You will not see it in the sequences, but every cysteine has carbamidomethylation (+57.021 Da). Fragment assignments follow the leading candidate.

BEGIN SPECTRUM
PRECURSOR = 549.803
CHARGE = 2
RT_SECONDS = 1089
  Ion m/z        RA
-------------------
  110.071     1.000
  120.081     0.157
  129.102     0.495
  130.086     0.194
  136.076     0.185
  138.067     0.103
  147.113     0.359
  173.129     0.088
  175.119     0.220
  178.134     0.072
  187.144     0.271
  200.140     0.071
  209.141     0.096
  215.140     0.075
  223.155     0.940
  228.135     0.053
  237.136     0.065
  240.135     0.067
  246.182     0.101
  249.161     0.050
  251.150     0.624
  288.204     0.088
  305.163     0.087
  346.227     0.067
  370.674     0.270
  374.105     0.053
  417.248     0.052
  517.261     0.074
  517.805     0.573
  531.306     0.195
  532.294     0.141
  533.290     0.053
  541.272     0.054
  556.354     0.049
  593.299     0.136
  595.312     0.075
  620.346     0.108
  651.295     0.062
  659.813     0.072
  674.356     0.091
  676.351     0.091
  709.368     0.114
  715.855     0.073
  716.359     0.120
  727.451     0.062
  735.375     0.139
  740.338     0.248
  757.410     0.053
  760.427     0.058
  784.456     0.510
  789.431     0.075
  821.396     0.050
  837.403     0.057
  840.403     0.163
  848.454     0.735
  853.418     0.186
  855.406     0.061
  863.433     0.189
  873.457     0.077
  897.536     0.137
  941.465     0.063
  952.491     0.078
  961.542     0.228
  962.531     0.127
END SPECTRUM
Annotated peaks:
110.071: imm(H)
129.102: y1-H2O
130.086: y1-NH3
147.113: y1
223.155: a2
240.135: b4++
246.182: y2
251.150: b2
346.227: b3-H2O
370.674: b6++
517.805: precursor-CH4SO++
593.299: b5
620.346: y5
735.375: y6
740.338: b6
784.456: y7-CH4SO
789.431: b7-CH4SO
848.454: y7
853.418: b7
897.536: y8-CH4SO
952.491: b8
961.542: y8
Candidates, best first:
* HILDNM[Oxidation]LVK, 0.99
Mods: oxidation on M6
Elemental formula: C48H83N13O14S
Share of listed intensity explained: 64%
Bonds covered: 8 of 8
Order taken from the database: none

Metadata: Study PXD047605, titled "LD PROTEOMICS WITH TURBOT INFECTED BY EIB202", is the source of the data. Species sampled: Scophthalmus maximus. Experimental condition: material: liver lipid droplets; time: 48 hours post-injection; treatment: PBS injection (control). The digest was prepared with trypsin. Recorded with HCD fragmentation (instrument: Q Exactive HF).